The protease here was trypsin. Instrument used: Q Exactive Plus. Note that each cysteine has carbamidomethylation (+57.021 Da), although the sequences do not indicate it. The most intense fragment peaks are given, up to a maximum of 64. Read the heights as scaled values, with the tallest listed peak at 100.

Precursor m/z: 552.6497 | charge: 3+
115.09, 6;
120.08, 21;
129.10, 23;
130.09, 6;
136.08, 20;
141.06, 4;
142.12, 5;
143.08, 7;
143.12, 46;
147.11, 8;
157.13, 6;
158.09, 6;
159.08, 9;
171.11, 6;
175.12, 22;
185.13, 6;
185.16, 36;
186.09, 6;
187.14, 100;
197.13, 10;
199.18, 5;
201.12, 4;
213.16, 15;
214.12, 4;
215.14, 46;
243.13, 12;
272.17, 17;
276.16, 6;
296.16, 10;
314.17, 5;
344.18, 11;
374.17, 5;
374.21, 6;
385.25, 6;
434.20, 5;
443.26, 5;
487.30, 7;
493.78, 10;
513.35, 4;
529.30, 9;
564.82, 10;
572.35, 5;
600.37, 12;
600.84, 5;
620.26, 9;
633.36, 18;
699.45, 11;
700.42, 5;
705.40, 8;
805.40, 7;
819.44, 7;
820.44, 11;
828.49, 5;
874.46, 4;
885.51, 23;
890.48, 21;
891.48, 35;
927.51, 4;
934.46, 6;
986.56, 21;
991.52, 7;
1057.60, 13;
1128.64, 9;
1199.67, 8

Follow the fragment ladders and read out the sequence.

Precursor: m/z 552.6497; charge: 3+; neutral mass: 1654.927 Da.

y ions, from the C-terminus, starting at water plus a proton (19.018):
y1 175.12: +156.10 = R
y2 272.17: +97.05 = P
y3 385.25: +113.08 = L/I
y4 513.35: +128.10 = K
y6 699.45: +186.10 = perhaps S + V (order unknown)
y7 828.49: +129.04 = E
y8 885.51: +57.02 = G
y9 986.56: +101.05 = T
y10 1057.60: +71.04 = A
y11 1128.64: +71.04 = A
y12 1199.67: +71.03 = A
What is left from the last y ion to MH+: 456.26 = a gap that this step does not resolve

b series from the N-terminal end, starting value H+ (1.007):
b2 215.14: +214.13 = perhaps L/I + T (order unknown)
b3 344.18: +129.04 = E

Across the two ladders, b 344.18 to the complement of y 1199.67: 113.09 = L/I

The steps fix [214.13]ELAAATGE[186.10]KLPR, where a mass stands for residues that they leave open. L = Leu or Ile.

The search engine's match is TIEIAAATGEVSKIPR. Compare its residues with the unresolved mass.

214.13 Da is TI, whose residues add up to 214.132.
186.10 Da is VS, whose residues add up to 186.100.
Peptide mass: 1654.925 Da (calculated).

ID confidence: almost certain
Explained peaks: a2+ 187.14, b2+ 215.14, y8+ 885.51, y1+ 175.12, y9+ 986.56, y2+ 272.17, y10+ 1057.60, int. IE 243.13, y6+ 699.45, b3+ 344.18, y11++ 564.82, y9++ 493.78, b2-H2O+ 197.13, int. EIA-H2O 296.16, y10++ 529.30, y11+ 1128.64, int. TG 159.08, y12+ 1199.67, int. AA 143.08, int. IA 185.13, int. IA-CO 157.13, y3+ 385.25, y1-NH3+ 158.09, int. AA-CO 115.09, y8++ 443.26, int. EIA 314.17, y7+ 828.49, int. AAA 214.12, int. TG-H2O 141.06, y4+ 513.35
Probably co-isolated: LVANAFLAQR [z=2] - b2+ 213.16, y3+ 374.21, y6+ 705.40, y7+ 819.44, y8+ 890.48